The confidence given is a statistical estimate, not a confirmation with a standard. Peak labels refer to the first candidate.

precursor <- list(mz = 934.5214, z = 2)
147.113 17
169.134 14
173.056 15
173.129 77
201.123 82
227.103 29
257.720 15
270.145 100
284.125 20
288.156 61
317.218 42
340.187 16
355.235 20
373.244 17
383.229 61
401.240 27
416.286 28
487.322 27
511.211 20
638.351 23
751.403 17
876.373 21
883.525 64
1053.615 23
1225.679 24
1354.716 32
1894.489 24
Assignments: y(1) = 147.113; int GD = 173.056; a(2) = 173.129; b(2) = 201.123; int PE = 227.103; b(3)-H2O = 270.145; int GPE = 284.125; b(3) = 288.156; y(3) = 317.218; int PEI = 340.187; int IAVA = 355.235; a(4) = 373.244; b(4)-H2O = 383.229; b(4) = 401.240; y(4) = 416.286; y(5) = 487.322; y(9) = 883.525; y(11) = 1053.615; y(13) = 1225.679; y(14) = 1354.716
Best candidate: TVSLIEGDGIGPEIAVAVK (high)
Chemical formula: C83H142N20O28
Monoisotopic mass: 1867.0302 Da
Share of listed intensity explained: 85%
Bond coverage: 11 of 18
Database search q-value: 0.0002
From protein: Isocitrate dehydrogenase [NAD] subunit 2, mitochondrial (MMYC01_204388, A0A175W8K1)
Location: 54-72
Protein's organism: Madurella mycetomatis
Measured neutral mass: 1867.028 Da
Peptide ends: one end was not made by the enzyme

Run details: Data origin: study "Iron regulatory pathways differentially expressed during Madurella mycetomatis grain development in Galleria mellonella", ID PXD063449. Organism of origin: Madurella mycetomatis. Sample details: strain: MM55; material: mycelia; treatment: iron limitation; time: 7 days; medium: iron-deplete yeast nitrogen base with glucose and glutamine, pH 6.5; extract: SDS lysate, FASP tryptic digest. The proteins had been digested by trypsin. Instrument and fragmentation method: Q Exactive, HCD.